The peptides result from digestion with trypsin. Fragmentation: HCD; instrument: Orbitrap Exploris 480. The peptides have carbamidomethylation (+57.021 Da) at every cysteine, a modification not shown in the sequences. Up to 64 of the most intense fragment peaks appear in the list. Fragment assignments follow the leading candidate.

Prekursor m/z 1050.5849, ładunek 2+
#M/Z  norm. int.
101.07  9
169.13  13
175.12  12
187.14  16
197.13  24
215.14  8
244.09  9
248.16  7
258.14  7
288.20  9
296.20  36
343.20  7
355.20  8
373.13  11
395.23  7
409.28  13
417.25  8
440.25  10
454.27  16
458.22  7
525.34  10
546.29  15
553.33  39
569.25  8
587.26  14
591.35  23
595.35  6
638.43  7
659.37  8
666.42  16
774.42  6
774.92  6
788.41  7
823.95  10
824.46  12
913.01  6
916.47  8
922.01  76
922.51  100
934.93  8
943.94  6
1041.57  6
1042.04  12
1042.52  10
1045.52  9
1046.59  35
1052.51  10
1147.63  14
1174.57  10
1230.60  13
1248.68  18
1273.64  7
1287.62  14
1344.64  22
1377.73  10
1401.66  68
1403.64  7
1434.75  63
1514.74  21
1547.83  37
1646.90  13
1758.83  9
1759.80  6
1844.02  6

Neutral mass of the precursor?
The neutral mass is 2099.155 Da, from (m/z − 1.00728) × 2.

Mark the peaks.
922.51 is y17(2+)+i; 922.01 is y17(2+); 1434.75 is y13; 553.33 is b6; 1547.83 is y14; 296.20 is internal-PVV; 1046.59 is y9; 591.35 is y5; 1248.68 is y11; 666.42 is b7; 454.27 is b5; 1147.63 is y10; 409.28 is internal-IPVV; 1646.90 is y15; 824.46 is y15(2+)+i; 1377.73 is y12; 823.95 is y15(2+); 525.34 is a6; 355.20 is b4; 395.23 is y3; 638.43 is a7; 258.14 is b3; 248.16 is y2; 774.92 is y14(2+)+i; 913.01 is y17-18(2+); 774.42 is y14(2+); 595.35 is internal-PVVIGE; 1041.57 is prec-18(2+)

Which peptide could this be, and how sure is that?
SGIPVVIGETTPETKPVFTK
Est. probability: 99%
Probably co-isolated: TIQDELGGGGQEQEIEELR, 2+, precursor 1051.01. Ions: 175.12 is y1; 215.14 is b2; 288.20 is y2; 343.20 is b3; 417.25 is y3; 458.22 is b4; 546.29 is y4; 587.26 is b5; 659.37 is y5; 788.41 is y6; 916.47 is y7; 1045.52 is y8; 1230.60 is y10; 1287.62 is y11; 1344.64 is y12; 1401.66 is y13; 1514.74 is y14